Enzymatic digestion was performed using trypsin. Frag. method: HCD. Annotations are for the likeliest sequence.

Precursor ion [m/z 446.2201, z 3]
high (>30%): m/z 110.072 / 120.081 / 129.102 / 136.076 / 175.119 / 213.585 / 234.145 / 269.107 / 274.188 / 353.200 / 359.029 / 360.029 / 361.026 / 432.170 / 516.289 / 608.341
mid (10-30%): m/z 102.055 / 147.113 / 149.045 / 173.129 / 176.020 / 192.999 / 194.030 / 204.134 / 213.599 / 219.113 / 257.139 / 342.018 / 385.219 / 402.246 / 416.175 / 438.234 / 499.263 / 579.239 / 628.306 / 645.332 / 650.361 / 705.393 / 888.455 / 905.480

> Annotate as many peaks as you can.
102.055  immonium E
110.072  immonium H
120.081  immonium F
136.076  immonium Y
175.119  y1
269.107  int MH
274.188  y2
385.219  y3-NH3
402.246  y3
416.175  int MHF
432.170  b3
499.263  y4-NH3
516.289  y4
579.239  b4
628.306  y5-NH3
645.332  y5
888.455  y7-NH3
905.480  y7

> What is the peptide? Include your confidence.
1. YMHFLENQVR - 99%

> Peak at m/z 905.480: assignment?
The ion at m/z 905.480 is y7, corresponding to the last 7 residues (FLENQVR), charge 1+.

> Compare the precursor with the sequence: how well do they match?
Expected m/z 446.2204; deviation -0.7 ppm.

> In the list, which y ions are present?
y1, y2, y3, y4, y5 and y7.